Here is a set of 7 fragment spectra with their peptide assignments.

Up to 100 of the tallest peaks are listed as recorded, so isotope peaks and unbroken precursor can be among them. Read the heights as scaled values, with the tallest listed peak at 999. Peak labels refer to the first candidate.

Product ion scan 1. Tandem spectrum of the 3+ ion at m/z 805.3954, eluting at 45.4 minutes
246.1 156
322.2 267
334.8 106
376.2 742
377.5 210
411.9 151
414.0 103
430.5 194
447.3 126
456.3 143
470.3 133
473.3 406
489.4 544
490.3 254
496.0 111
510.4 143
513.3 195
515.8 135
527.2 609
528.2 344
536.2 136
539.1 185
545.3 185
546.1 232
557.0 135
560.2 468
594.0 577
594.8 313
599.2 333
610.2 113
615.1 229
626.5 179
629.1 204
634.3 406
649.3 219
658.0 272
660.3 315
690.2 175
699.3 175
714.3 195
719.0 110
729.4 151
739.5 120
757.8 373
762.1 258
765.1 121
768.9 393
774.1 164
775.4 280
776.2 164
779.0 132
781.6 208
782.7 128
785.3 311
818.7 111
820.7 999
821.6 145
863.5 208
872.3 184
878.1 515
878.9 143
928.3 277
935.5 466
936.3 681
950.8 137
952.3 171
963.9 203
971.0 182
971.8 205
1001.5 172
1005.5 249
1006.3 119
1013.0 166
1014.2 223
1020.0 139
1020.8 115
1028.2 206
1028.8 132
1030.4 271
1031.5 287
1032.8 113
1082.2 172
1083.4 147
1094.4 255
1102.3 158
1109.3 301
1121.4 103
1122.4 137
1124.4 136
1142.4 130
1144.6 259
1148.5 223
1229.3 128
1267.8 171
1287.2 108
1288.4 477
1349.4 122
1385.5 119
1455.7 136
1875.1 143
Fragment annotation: 376.2 y1 +K(tmt) | 489.4 y2 +I | 560.2 y3 +A | 1030.4 y7 | 515.8 y7^2 | 594.0 y8^2 +R | 658.0 y9^2 +Q | 714.3 y10^2 +L | 820.7 y12^2 +PD | 878.1 y13^2 +D | 935.5 y14^2 +D | 971.0 y15^2 +A | 1028.2 y16^2 +N | 545.3 b5 | 660.3 b6 +D | 775.4 b7 +D | 872.3 b8 +P | 615.1 b11^2 +DLQ | 863.5 b15^2 | 928.3 b16^2 +E | 1020.0 b18^2 +AI | 527.2 b5-H2O | 776.2 b7 isotope
Proposed peptide: EVMNADDPDLQRPDEEAIK(tmt), 99%
Calculated monoisotopic mass: 2413.1634 Da | Error: +0.4 ppm | Explained intensity: 35% | Cleavages seen: 14 of 18 | Protein: SNW domain-containing protein 1 (SNW1, Q13573) | Taxon: Homo sapiens | Precursor neutral mass: 2413.164 Da

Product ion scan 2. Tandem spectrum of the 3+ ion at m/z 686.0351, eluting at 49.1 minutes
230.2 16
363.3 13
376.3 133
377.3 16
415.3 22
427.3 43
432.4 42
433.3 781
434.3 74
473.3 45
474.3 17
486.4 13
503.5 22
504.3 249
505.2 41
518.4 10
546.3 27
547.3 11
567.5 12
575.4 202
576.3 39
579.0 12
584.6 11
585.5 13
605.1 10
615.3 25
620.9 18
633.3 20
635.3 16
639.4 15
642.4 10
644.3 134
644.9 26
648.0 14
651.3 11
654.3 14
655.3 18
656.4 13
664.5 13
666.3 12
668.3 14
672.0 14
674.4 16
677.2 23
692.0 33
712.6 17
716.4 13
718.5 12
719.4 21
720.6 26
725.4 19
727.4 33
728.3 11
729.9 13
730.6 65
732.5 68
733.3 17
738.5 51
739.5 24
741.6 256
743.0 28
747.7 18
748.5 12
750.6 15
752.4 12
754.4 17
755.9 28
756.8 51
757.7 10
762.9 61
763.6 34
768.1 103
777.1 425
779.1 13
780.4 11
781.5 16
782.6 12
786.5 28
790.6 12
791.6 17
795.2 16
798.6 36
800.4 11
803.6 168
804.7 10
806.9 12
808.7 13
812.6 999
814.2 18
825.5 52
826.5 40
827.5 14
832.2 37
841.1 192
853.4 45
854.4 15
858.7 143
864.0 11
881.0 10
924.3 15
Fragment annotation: 376.3 y1 +K(tmt) | 433.3 y2 +G | 504.3 y3 +A | 575.4 y4 +A | 719.4 y12^2 | 692.0 b12^2 | 741.6 b13^2 +V | 777.1 b14^2 +A | 812.6 b15^2 +A | 841.1 b16^2 +G | 415.3 y2-H2O | 768.1 b14-H2O^2 | 803.6 b15-H2O^2 | 377.3 y1 isotope | 434.3 y2 isotope | 505.2 y3 isotope | 576.3 y4 isotope
Proposed peptide: ELFQTPGHTEELVAAGK(tmt), 99%
Calculated monoisotopic mass: 2055.0840 Da | Error: -0.2 ppm | Explained intensity: 65% | Cleavages seen: 6 of 16 | Protein: Proliferation marker protein Ki-67 (MKI67, P46013) | Taxon: Homo sapiens | Precursor neutral mass: 2055.083 Da

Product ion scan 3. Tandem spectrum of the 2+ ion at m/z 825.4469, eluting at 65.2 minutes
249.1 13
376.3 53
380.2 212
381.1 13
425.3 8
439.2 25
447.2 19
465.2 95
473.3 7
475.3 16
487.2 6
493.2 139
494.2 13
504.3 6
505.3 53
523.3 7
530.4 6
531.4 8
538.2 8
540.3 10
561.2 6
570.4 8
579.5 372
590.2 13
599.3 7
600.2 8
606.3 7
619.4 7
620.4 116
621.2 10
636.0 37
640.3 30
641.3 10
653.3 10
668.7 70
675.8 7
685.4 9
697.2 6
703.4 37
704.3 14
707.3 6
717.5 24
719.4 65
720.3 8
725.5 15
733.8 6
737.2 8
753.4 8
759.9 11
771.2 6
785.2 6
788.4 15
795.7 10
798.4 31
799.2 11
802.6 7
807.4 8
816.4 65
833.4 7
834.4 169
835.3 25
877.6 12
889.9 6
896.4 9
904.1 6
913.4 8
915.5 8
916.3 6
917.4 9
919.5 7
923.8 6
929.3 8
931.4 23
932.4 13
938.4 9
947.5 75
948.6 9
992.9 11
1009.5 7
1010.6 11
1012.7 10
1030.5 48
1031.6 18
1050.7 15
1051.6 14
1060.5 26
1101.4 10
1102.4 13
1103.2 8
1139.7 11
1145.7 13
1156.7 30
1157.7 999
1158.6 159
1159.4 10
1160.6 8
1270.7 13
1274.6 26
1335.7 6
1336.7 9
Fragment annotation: 376.3 y1 +K(tmt) | 505.3 y2 +E | 620.4 y3 +D | 719.4 y4 +V | 834.4 y5 +D | 947.5 y6 +L | 1060.5 y7 +L | 1157.7 y8 +P | 579.5 y8^2 | 636.0 y9^2 +I | 717.5 y10^2 +Y | 380.2 b3 +TDY | 493.2 b4 +I | 703.4 b6 +PL | 931.4 b8 +LD | 1030.5 b9 +V | 1274.6 b11 +DE | 798.4 b7-H2O | 465.2 a4 or y6-H2O^2 | 381.1 b3 isotope | 494.2 b4 isotope | 621.2 y3 isotope | 704.3 b6 isotope | 720.3 y4 isotope | 799.2 b7-H2O isotope | 835.3 y5 isotope | 932.4 b8 isotope | 948.6 y6 isotope | 1031.6 b9 isotope | 1158.6 y8 isotope
Proposed peptide: TDYIPLLDVDEK(tmt), 99%
Calculated monoisotopic mass: 1648.8763 Da | Error: +1.8 ppm | Explained intensity: 78% | Cleavages seen: 10 of 11 | Protein: Microtubule-associated protein 4 (MAP4, P27816) | Taxon: Homo sapiens | Precursor neutral mass: 1648.879 Da

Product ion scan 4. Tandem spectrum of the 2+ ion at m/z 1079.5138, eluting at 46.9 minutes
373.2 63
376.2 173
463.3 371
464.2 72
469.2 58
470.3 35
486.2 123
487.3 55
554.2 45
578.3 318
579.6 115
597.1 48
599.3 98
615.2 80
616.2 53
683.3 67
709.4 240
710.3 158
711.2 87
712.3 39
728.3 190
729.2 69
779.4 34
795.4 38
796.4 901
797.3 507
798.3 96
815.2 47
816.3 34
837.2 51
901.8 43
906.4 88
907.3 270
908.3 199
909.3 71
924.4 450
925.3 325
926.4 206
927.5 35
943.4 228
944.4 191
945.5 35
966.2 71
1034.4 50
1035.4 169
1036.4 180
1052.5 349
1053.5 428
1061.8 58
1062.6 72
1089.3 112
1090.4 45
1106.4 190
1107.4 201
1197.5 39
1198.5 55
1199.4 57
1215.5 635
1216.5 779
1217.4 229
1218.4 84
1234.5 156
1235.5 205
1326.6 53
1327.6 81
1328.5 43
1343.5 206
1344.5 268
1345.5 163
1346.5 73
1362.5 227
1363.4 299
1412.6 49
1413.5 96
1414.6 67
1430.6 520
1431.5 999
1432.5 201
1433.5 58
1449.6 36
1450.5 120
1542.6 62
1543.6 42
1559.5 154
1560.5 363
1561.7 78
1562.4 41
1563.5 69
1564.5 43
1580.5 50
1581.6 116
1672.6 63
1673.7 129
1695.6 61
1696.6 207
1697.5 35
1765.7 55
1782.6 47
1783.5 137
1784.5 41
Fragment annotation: 376.2 y1 +K(tmt) | 463.3 y2 +S | 578.3 y3 +D | 709.4 y4 +M | 796.4 y5 +S | 924.4 y6 +Q | 1052.5 y7 +Q | 1215.5 y8 +Y | 1343.5 y9 +Q | 1430.6 y10 +S | 1559.5 y11 +E | 486.2 b4 | 599.3 b5 +L | 728.3 b6 +E | 943.4 b8 +SQ | 1106.4 b9 +Y | 1234.5 b10 +Q | 1362.5 b11 +Q | 1449.6 b12 +S | 1580.5 b13 +M | 1695.6 b14 +D | 1782.6 b15 +S | 779.4 y5-NH3 | 906.4 y6-H2O | 907.3 y6-NH3 | 1034.4 y7-H2O | 1035.4 y7-NH3 | 1197.5 y8-H2O | 1198.5 y8-NH3 | 1326.6 y9-NH3 | 1412.6 y10-H2O | 1413.5 y10-NH3 | 1542.6 y11-NH3 | 469.2 b4-NH3 | 1089.3 b9-NH3 | 1216.5 b10-H2O | 1344.5 b11-H2O | 1431.5 b12-H2O | 1563.5 b13-NH3 | 1765.7 b15-NH3 | 464.2 y2 isotope | 729.2 b6 isotope | 797.3 y5 isotope | 908.3 y6-NH3 isotope | 925.3 y6 isotope | 1090.4 b9-NH3 isotope | 1217.4 b10-H2O isotope | 1414.6 y10-NH3 isotope | 1432.5 b12-H2O isotope | 1543.6 y11-NH3 isotope | 1564.5 b13-NH3 isotope
Proposed peptide: INEELESQYQQSMDSK(tmt), 99%
Calculated monoisotopic mass: 2157.0099 Da | Error: +1.5 ppm | Explained intensity: 68% | Cleavages seen: 12 of 15 | Protein: Small acidic protein (SMAP, O00193) | Taxon: Homo sapiens | Precursor neutral mass: 2157.013 Da

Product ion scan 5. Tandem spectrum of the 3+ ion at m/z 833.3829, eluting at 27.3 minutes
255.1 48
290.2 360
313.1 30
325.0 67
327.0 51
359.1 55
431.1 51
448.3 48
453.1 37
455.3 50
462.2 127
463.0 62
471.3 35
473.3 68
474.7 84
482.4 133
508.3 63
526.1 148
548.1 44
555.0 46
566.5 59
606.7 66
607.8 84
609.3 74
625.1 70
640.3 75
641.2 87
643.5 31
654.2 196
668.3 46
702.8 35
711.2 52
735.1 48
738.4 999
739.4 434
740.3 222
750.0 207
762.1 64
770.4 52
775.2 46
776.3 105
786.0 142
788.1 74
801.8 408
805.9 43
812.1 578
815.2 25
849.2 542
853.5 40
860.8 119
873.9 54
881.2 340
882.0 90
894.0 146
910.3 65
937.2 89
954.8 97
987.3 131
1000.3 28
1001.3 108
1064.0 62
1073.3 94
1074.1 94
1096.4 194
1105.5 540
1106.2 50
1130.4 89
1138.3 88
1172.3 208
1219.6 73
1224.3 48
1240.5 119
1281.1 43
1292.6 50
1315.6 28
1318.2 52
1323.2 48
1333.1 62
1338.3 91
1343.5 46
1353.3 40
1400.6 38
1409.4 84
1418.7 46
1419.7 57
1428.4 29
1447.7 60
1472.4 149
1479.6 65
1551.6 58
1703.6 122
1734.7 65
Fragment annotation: 290.2 y2 +DR | 462.2 y4 +GD | 625.1 y5 +Y | 313.1 y5^2 | 853.5 y8 +GGN | 1000.3 y9 +M(ox) | 641.2 y12^2 +GSH | 1338.3 y13 +G | 1703.6 y18 | 881.2 y19^2 +G | 987.3 y21^2 +PD | 526.1 b3 +APK(tmt) | 738.4 b5 +PD | 609.3 b12^2 | 750.0 b15^2 +GSH | 508.3 b3-H2O | 1096.4 b22-H2O^2 or b22-NH3^2
Proposed peptide: APK(tmt)PDGPGGGPGGSHM(ox)GGNYGDDR, 99%
Calculated monoisotopic mass: 2497.1243 Da | Error: +1.0 ppm | Explained intensity: 29% | Cleavages seen: 10 of 23 | Protein: RNA-binding protein FUS (FUS, P35637) | Taxon: Homo sapiens | Precursor neutral mass: 2497.127 Da

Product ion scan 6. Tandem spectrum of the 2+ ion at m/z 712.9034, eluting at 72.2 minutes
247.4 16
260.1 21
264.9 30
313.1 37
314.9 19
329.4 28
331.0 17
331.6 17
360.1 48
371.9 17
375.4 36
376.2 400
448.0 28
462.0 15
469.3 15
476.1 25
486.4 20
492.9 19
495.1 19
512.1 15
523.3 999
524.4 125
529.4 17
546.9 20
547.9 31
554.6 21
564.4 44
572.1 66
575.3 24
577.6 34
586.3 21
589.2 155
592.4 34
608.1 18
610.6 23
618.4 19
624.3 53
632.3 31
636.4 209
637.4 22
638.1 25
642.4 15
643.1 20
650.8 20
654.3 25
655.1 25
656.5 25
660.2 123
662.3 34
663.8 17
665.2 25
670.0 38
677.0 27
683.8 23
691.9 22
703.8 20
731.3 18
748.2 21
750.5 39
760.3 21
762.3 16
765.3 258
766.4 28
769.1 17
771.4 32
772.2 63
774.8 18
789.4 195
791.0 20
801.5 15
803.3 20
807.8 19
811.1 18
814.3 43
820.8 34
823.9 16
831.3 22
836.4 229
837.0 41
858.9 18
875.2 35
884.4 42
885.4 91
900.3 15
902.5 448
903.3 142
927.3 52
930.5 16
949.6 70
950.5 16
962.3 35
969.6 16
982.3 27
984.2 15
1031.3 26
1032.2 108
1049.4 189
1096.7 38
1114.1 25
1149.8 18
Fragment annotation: 376.2 y1 +K(tmt) | 523.3 y2 +F | 636.4 y3 +I | 765.3 y4 +E | 836.4 y5 +A | 949.6 y6 +L | 476.1 b4 | 589.2 b5 +L | 660.2 b6 +A | 789.4 b7 +E | 902.5 b8 +I | 1049.4 b9 +F | 572.1 b5-NH3 | 771.4 b7-H2O | 772.2 b7-NH3 | 884.4 b8-H2O | 885.4 b8-NH3 | 632.3 a6 | 524.4 y2 isotope | 637.4 y3 isotope | 766.4 y4 isotope | 903.3 b8 isotope | 950.5 y6 isotope
Proposed peptide: VNDFLAEIFK(tmt), 99%
Calculated monoisotopic mass: 1423.7914 Da | Error: +0.6 ppm | Explained intensity: 67% | Cleavages seen: 6 of 9 | Protein: Cytoskeleton-associated protein 5 (CKAP5, Q14008) | Taxon: Homo sapiens | Precursor neutral mass: 1423.792 Da

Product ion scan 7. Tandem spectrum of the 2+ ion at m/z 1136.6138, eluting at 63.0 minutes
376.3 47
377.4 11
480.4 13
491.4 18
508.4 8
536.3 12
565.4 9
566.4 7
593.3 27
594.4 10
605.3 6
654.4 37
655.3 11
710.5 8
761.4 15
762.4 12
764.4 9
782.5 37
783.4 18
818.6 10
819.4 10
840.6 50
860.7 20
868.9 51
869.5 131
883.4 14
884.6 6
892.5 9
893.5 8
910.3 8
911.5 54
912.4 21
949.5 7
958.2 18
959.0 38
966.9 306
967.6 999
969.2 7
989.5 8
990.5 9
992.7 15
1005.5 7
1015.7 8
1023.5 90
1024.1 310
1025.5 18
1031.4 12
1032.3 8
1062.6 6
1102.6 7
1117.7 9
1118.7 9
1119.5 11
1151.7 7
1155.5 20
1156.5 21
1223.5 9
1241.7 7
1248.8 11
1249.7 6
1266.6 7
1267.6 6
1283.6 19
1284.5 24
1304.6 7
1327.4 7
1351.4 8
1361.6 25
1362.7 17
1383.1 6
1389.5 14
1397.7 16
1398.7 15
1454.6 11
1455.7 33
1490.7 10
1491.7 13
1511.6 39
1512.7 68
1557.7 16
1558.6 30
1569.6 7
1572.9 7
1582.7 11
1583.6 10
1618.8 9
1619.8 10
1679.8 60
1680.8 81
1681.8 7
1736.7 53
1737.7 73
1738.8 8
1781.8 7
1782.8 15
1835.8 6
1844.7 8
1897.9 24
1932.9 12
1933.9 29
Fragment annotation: 376.3 y1 +K(tmt) | 654.4 y3 +YD | 782.5 y4 +Q | 911.5 y5 +E | 1511.6 y11 | 1679.8 y13 +PA | 840.6 y13^2 | 1736.7 y14 +G | 868.9 y14^2 | 966.9 y16^2 +PV | 1023.5 y17^2 +L | 593.3 b6 | 1361.6 b14 | 377.4 y1 isotope | 594.4 b6 isotope | 655.3 y3 isotope | 783.4 y4 isotope | 912.4 y5 isotope | 1362.7 b14 isotope
Proposed peptide: LILPVGPAGGNQMLEQYDK(tmt), 99%
Calculated monoisotopic mass: 2271.2136 Da | Error: -0.2 ppm | Explained intensity: 27% | Cleavages seen: 9 of 18 | Protein: Protein-L-isoaspartate(D-aspartate) O-methyltransferase (PCMT1, P22061) | Taxon: Homo sapiens | Precursor neutral mass: 2271.213 Da

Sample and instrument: Species of origin: Homo sapiens. Biotin labelling of BioID2-DPR expressing HEK293T cells, streptavidin bead pull-down, on-bead trypsin digestion, C18 desalting, TMT labelling; 50 cm EASY-spray column, Orbitrap Fusion Lumos, MultiNotch MS3. Sample details: strain: HEK293T; material: cells; extract: streptavidin pull-down of biotinylated proteins; mixed conditions: BioID2 alone, BioID2-polyGP, -polyGA, -polyPA, -polyGR, -polyPR, pools. Proteolysis: trypsin. Tandem mass spectra were obtained on Orbitrap Fusion Lumos by means of CID fragmentation. The fragment scans are low resolution (about ±0.5 m/z).